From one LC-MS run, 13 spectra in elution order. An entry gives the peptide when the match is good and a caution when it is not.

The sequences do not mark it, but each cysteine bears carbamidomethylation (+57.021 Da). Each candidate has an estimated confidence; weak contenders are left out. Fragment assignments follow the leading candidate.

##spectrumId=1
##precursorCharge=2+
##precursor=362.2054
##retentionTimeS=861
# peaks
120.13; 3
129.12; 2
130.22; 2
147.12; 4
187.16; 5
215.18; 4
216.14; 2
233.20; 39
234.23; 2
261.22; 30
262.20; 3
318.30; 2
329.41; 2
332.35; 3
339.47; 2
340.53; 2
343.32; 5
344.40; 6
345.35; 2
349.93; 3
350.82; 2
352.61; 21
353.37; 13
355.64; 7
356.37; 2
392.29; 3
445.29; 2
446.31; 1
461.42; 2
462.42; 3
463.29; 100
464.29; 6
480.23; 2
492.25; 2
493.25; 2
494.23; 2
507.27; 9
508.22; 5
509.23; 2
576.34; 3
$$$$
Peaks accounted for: {"y1 +K": 147.12, "y4 +SGT": 392.29, "y5 +A": 463.29, "y6 +I": 576.34, "b2 +FI": 261.22, "b3 +A": 332.35, "a2": 233.20, "y5 iso1": 464.29}
Plausible peptides:
1. FIASGTK (prob. 0.95)
Backbone bonds with an ion: 4 of 6

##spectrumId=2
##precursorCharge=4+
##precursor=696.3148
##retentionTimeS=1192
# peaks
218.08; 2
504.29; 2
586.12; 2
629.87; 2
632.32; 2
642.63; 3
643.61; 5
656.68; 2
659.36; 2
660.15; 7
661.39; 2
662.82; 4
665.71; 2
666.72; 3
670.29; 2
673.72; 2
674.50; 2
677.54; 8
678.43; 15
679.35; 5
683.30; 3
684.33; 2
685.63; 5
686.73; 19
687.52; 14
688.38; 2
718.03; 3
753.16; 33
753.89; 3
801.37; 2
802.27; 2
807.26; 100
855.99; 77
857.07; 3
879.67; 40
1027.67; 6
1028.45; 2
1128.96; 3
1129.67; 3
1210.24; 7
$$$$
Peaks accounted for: {"b13++": 718.03, "b19+++": 678.43, "b23+++": 807.26}
Plausible peptides:
1. MTQGFNNSHDNTSREAAIGGEAMSTR (prob. 0.25)

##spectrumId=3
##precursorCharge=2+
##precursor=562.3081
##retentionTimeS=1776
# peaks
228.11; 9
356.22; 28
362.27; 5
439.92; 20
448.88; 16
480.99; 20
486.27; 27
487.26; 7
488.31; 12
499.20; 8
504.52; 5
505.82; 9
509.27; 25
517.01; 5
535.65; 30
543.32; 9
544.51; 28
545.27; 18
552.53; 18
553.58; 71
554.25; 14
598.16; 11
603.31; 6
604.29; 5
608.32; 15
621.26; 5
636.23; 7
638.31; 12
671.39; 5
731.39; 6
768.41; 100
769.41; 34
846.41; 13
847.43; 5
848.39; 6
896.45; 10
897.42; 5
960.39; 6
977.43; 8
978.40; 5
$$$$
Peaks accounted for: {"y4": 486.27, "y6 +GQ": 671.39, "y7 +P": 768.41, "y8 +Q": 896.45, "y8++": 448.88, "y9++ +N": 505.82, "b2 +IN": 228.11, "b3 +Q": 356.22, "b6 +PGQ": 638.31, "b8 +PL": 848.39, "b9 +E": 977.43, "y8-H2O++": 439.92, "b6-NH3": 621.26, "b9-NH3": 960.39, "prec-H2O++": 553.58, "prec-NH3++": 554.25, "y4 iso1": 487.26, "y7 iso1": 769.41, "y8 iso1": 897.42, "b9 iso1": 978.40}
Plausible peptides:
1. INQPGQPLEK (prob. 0.99)
Backbone bonds with an ion: 7 of 9

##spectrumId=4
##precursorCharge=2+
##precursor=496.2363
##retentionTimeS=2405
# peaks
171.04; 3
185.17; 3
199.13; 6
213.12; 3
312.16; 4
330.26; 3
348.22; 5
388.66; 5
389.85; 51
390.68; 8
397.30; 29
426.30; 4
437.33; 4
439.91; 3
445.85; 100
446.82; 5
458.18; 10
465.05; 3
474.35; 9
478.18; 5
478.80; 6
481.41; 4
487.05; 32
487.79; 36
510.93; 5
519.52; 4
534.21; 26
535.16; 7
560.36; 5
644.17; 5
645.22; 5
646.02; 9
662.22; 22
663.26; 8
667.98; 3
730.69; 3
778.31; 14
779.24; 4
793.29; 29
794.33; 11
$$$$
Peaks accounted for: {"y3 +NSK": 348.22, "y4 +W": 534.21, "y5 +Q": 662.22, "y6 +M": 793.29, "y6++": 397.30, "y7++ +P": 445.85, "b2 +TP": 199.13, "b4 +MQ": 458.18, "b3-H2O": 312.16, "a2": 171.04, "prec-H2O++": 487.05, "y4 iso1": 535.16, "y5 iso1": 663.26, "y6 iso1": 794.33}
Plausible peptides:
1. TPMQWNSK (prob. 0.99)
Backbone bonds with an ion: 5 of 7

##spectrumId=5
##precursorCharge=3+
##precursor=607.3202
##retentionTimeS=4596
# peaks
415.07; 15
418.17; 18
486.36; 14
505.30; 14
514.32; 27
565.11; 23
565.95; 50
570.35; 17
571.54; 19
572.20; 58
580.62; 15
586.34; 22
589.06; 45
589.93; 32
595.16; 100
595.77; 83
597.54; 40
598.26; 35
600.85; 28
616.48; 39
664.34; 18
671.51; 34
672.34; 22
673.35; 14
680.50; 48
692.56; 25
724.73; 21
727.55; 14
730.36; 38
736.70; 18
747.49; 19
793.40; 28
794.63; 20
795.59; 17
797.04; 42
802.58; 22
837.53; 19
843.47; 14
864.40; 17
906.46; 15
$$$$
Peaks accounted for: {"y5": 565.11, "y6 +V": 664.34, "y7 +E": 793.40, "y8 +A": 864.40, "b8++": 415.07, "b10++ +QA": 514.32, "b14++": 736.70, "b16++ +AM": 837.53, "y4-H2O": 418.17, "b7 or b14-H2O++": 727.55}
Plausible peptides:
1. STKPLSLTQAEVESAMK (prob. 0.99)
Backbone bonds with an ion: 7 of 16

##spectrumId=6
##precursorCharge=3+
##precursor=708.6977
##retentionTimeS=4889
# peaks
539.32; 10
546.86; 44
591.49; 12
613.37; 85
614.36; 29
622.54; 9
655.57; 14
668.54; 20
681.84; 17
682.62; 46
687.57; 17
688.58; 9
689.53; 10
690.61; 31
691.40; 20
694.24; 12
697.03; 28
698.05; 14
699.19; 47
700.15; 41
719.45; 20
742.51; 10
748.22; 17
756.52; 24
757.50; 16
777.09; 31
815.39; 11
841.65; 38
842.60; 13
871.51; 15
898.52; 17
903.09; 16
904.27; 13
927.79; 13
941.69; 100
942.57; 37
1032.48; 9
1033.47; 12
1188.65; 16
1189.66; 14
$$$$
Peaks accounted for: {"y5": 613.37, "y7 +EV": 841.65, "y10++ +PEN": 591.49, "y11++ +K": 655.57, "y12++ +Q": 719.45, "y13++ +D": 777.09, "y16++ +SLE": 941.69, "b6": 687.57, "b7 +Q": 815.39, "b13++": 756.52, "y5 iso1": 614.36, "b6 iso1": 688.58, "y7 iso1": 842.60}
Plausible peptides:
1. LESLEDQKPENEVPVEIR (prob. 0.90)
Backbone bonds with an ion: 7 of 17
Species: Magallana gigas

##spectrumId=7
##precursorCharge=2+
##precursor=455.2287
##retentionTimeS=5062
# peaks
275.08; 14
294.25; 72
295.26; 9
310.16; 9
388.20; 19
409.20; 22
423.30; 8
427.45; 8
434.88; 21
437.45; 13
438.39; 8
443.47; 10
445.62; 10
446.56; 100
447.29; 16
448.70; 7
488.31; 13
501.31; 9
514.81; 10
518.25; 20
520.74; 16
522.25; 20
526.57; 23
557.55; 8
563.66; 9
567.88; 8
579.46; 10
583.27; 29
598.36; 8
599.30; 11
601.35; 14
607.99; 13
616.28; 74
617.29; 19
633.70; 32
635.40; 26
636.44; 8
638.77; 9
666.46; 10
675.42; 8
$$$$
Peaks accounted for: {"y2 +FK": 294.25, "y3 +D": 409.20, "y4 +L": 522.25, "y5 +L": 635.40, "b2 +CN": 275.08, "b3 +L": 388.20, "b4 +L": 501.31, "b5 +D": 616.28, "b5-H2O": 598.36, "b5-NH3": 599.30, "prec-H2O++": 446.56, "b5 iso1": 617.29, "y5 iso1": 636.44}
Plausible peptides:
1. CNLLDFK (prob. 0.98)
Backbone bonds with an ion: 4 of 6

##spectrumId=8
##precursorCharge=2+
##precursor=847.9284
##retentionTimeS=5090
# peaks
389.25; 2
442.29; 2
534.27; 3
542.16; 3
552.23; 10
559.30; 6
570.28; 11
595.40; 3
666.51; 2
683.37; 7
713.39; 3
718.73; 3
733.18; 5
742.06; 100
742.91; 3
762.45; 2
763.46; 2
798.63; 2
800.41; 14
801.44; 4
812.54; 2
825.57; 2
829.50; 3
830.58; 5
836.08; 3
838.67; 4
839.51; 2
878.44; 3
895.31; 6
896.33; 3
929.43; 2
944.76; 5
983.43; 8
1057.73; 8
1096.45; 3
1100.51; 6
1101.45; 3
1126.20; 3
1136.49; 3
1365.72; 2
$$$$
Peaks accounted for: {"y4": 559.30, "y7 +PGS": 800.41, "y8 +E": 929.43, "y10 +GN": 1100.51, "y14++": 742.06, "y15++ +L": 798.63, "b6": 595.40, "b9 +GNE": 895.31, "b12 +PGS": 1136.49, "b9-NH3": 878.44, "y7 iso1": 801.44, "b9 iso1": 896.33, "y10 iso1": 1101.45}
Plausible peptides:
1. VLPEGVGNEPGSPWTR (prob. 0.90)
Backbone bonds with an ion: 6 of 15

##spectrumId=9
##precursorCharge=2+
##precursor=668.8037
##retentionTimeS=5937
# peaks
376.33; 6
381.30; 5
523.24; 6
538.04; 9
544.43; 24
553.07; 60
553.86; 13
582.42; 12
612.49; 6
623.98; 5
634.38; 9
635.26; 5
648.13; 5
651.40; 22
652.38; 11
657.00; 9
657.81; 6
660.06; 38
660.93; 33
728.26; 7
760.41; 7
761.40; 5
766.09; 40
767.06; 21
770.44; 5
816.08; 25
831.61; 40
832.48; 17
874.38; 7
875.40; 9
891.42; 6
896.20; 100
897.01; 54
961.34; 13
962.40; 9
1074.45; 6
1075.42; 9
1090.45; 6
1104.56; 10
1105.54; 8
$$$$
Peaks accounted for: {"y3 +SFK": 381.30, "y6 +SYE": 760.41, "y7 +N": 874.38, "y8 +S": 961.34, "y9 +L": 1074.45, "y9++": 538.04, "b3 +FDL": 376.33, "prec-H2O++": 660.06, "y8 iso1": 962.40}
Plausible peptides:
1. FDLSNSYESFK (prob. 0.90)
Backbone bonds with an ion: 5 of 10

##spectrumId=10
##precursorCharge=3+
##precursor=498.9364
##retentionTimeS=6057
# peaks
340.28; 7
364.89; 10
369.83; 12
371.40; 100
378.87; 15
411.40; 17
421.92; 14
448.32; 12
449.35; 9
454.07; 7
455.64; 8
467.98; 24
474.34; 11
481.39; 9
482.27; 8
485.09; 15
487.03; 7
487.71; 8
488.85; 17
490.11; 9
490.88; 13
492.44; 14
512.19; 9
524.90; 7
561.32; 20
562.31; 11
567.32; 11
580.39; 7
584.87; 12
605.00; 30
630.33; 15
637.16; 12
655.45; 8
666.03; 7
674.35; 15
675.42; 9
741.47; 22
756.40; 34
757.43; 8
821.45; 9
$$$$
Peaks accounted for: {"y3 +DWK": 448.32, "y4 +I": 561.32, "y5 +L": 674.35, "b7": 821.45, "b7++": 411.40, "b8++ +L": 467.98, "b11-H2O++": 666.03}
Plausible peptides:
1. HLVVDQELIDWK (prob. 0.90)
Backbone bonds with an ion: 3 of 11

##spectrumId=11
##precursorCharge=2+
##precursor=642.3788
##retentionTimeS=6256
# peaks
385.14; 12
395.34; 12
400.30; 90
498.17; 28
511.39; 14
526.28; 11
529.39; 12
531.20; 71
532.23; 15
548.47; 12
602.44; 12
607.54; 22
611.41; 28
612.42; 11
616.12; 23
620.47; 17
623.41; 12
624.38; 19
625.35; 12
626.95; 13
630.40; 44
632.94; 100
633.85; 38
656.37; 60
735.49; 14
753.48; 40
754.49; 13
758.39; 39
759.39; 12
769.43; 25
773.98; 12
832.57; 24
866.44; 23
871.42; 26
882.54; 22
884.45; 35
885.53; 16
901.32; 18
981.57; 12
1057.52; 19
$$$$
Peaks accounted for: {"y3 +PQR": 400.30, "y4 +M": 531.20, "y5 +V": 630.40, "y6 +Q": 758.39, "y7 +L": 871.42, "y9 +SV": 1057.52, "y9++": 529.39, "b5": 526.28, "b7 +QV": 753.48, "b8 +M": 884.45, "b9 +P": 981.57, "b7-H2O": 735.49, "b8-H2O": 866.44, "prec-H2O++": 632.94, "y4 iso1": 532.23, "b7 iso1": 754.49, "y6 iso1": 759.39, "b8 iso1": 885.53}
Plausible peptides:
1. LLSVLQVMPQR (prob. 0.99)
Backbone bonds with an ion: 7 of 10

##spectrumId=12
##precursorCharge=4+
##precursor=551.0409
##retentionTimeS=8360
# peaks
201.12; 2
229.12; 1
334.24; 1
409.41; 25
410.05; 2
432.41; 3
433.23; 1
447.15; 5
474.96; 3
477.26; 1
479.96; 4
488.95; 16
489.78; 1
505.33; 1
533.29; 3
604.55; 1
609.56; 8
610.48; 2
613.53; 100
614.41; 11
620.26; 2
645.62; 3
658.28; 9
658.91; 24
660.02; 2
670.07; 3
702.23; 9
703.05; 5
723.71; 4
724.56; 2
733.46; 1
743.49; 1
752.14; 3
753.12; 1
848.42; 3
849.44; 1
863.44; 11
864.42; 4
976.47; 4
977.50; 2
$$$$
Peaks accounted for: {"y5": 533.29, "y11++": 613.53, "y11+++": 409.41, "y12++ +L": 670.07, "y12+++": 447.15, "y16+++": 620.26, "y17+++ +D": 658.28, "b7": 863.44, "b7++": 432.41, "b8 +L": 976.47, "b8++": 488.95, "b7 iso1": 864.42, "b8 iso1": 977.50}
Plausible peptides:
1. DLDKPFFLPVEHVMSITGR (prob. 0.90)
Backbone bonds with an ion: 5 of 18

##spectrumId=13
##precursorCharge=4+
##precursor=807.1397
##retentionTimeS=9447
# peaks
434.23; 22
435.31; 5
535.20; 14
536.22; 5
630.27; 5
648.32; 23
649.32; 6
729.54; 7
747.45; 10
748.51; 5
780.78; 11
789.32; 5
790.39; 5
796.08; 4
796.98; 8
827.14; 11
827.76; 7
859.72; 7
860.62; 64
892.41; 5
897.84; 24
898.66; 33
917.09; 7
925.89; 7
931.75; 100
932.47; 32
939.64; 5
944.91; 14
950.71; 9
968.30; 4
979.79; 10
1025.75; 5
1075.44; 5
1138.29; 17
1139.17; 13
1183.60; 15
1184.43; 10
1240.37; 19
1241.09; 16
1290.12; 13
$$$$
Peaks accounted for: {"y4": 434.23, "y5 +T": 535.20, "y6 +L": 648.32, "y7 +V": 747.45, "y8 +I": 860.62, "y22++": 1241.09, "b18++": 1025.75, "b21++ +VGC": 1183.60, "b22++ +I": 1240.37, "b22+++": 827.14, "b25+++ +VLT": 931.75, "b26+++ +G": 950.71, "b27+++ +S": 979.79, "y6-H2O": 630.27, "y7-H2O": 729.54, "y4 iso1": 435.31, "y5 iso1": 536.22, "y6 iso1": 649.32, "y7 iso1": 748.51}
Plausible peptides:
1. GLMSELDQAVQKFEKDDDVGCIVLTGSDR (prob. 0.90)
Backbone bonds with an ion: 9 of 28
Species: Magallana gigas

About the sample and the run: Species of origin: Magallana gigas. Sample conditions: material: gill mitochondria; extract: phosphoprotein-enriched mitochondrial proteins. Proteolysis: trypsin. Fragmented using CID. Expect fragment mass errors of up to 0.5 m/z.